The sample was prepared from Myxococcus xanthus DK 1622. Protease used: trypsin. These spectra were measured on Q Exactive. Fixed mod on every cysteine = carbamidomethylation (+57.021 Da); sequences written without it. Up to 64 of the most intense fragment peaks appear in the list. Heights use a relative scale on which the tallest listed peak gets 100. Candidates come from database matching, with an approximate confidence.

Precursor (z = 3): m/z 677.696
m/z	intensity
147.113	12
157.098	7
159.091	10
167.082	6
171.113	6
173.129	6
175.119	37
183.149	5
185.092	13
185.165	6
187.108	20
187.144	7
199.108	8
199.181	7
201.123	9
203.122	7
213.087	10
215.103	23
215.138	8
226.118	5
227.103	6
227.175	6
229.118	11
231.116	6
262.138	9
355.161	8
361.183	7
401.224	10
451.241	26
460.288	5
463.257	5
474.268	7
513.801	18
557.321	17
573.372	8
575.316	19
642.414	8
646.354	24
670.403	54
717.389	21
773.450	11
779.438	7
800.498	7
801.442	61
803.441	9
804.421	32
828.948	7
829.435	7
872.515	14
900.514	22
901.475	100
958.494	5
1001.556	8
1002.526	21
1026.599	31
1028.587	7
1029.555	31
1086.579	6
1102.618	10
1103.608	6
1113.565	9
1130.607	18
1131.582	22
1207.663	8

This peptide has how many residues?
Its length is 19 residues.

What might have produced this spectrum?
* RFPVGIMVETPSAATIADR | 0.99

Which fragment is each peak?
{"internal VG": 157.098, "internal PS-H2O": 167.082, "internal GI": 171.113, "y1": 175.119, "internal PS": 185.092, "internal TI-CO": 187.144, "internal TP": 199.108, "internal VE-CO": 201.123, "internal MV-CO": 203.122, "internal TI": 215.138, "internal VE": 229.118, "internal MV": 231.116, "y3": 361.183, "internal VGIM": 401.224, "y9++": 451.241, "y4": 474.268, "b5": 557.321, "y5": 575.316, "a6": 642.414, "y6": 646.354, "b6": 670.403, "y7": 717.389, "a7": 773.450, "b7": 801.442, "y8": 804.421, "a8": 872.515, "b8": 900.514, "y9": 901.475, "a9": 1001.556, "y10": 1002.526, "b9": 1029.555, "b10": 1130.607}
Probable second peptide in the scan: DVLPEQVLITAR/2 at m/z 677.39, with b2 215.103, y4 460.288, y5 573.372, y7 800.498, y9 1026.599